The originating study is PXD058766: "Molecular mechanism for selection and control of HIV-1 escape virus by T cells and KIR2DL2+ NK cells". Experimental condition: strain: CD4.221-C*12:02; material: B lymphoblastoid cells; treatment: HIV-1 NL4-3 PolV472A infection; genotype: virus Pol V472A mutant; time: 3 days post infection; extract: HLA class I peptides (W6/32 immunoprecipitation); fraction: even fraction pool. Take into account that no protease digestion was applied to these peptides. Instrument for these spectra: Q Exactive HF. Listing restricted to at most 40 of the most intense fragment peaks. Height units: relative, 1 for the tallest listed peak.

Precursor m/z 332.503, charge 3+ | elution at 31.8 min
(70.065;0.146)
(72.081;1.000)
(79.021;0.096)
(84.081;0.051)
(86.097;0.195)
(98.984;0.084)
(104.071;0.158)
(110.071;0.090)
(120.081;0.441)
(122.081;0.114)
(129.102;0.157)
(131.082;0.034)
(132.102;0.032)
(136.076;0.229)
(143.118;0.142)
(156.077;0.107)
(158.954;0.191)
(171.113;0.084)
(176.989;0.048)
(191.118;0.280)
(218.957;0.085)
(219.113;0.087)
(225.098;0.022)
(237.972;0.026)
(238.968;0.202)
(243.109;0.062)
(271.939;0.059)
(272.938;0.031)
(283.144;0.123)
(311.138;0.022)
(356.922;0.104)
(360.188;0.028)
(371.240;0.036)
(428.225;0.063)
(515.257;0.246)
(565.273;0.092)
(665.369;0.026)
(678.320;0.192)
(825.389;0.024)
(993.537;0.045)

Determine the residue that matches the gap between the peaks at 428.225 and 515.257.
A difference of 87.032 is observed; it matches serine (S), residue mass 87.032.

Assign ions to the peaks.
| m/z | ion |
|---|---|
| 156.077 | y1 |
| 243.109 | y2 |
| 428.225 | y4 |
| 515.257 | y5 |
| 678.320 | y6 |
| 825.389 | y7 |
| 171.113 | b2 |
| 225.098 | y2-H2O |
| 143.118 | a2 |
| 191.118 | internal AF-CO |
| 219.113 | internal AF |
| 283.144 | internal FY-CO |
| 311.138 | internal FY |
| 360.188 | internal SGKS |
| 72.081 | imm. V |
| 84.081 | imm. K-NH3 |
| 110.071 | imm. H |
| 120.081 | imm. F |
| 136.076 | imm. Y |

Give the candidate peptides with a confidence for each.
1. VAFYSGKSH, 0.99

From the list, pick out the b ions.
b2.

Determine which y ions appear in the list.
y1, y2, y4, y5, y6 and y7.

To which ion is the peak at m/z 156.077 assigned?
That peak, m/z 156.077, is y1: the last residue (H), charge 1+.